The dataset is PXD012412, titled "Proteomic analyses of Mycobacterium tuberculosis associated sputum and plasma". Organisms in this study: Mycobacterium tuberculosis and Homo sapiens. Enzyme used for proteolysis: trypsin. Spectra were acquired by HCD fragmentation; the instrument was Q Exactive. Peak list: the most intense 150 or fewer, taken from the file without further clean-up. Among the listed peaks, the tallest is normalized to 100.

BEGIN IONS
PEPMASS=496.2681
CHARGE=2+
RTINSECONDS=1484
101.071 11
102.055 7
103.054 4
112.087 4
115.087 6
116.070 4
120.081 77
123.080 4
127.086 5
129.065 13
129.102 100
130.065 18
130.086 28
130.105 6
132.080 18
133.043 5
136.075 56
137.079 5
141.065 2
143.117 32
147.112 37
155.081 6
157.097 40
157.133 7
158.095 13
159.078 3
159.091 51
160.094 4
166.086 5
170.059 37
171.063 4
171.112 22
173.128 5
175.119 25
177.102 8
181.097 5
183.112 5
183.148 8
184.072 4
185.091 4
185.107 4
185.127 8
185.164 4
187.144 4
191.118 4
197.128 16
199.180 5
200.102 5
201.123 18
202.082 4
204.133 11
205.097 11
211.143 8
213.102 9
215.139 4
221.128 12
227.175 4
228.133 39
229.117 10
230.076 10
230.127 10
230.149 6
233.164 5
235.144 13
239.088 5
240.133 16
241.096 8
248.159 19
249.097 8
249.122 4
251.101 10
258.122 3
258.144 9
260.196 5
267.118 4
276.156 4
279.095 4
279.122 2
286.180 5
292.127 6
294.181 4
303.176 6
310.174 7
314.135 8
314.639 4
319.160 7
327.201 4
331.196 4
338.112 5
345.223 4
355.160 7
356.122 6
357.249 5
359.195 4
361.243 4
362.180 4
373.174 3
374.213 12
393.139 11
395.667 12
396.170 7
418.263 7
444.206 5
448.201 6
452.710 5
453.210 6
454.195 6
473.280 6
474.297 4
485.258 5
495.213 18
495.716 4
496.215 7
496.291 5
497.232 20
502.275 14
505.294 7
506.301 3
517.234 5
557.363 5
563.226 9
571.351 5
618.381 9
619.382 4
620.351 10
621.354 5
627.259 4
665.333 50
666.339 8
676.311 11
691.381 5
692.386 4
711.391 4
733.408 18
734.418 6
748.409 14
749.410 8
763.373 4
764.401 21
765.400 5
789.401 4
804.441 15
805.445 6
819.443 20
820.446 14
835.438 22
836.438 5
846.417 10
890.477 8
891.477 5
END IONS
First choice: (carb)-LAVYQAGAR
P(correct): 85%
Other candidates: none in contention
PTMs: carbamylation on the N-terminus
Molecular formula: C43H70N14O13
Error: -3.1 ppm
Share of listed intensity explained: 27%
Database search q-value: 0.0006
From protein: Apolipoprotein E (APOE, P02649)
Fragment matches:
mz,ion
101.071,Imm-Q
112.087,Imm-R-NH3
129.102,a1
130.105,a1 M+1
136.075,Imm-Y
137.079,Imm-Y M+1
157.097,b1
175.119,y1
200.102,int(AGA)
228.133,b2
303.176,y3
327.201,b3
374.213,y4
502.275,y5
665.333,y6
666.339,y6 M+1
764.401,y7
765.400,y7 M+1
835.438,y8
836.438,y8 M+1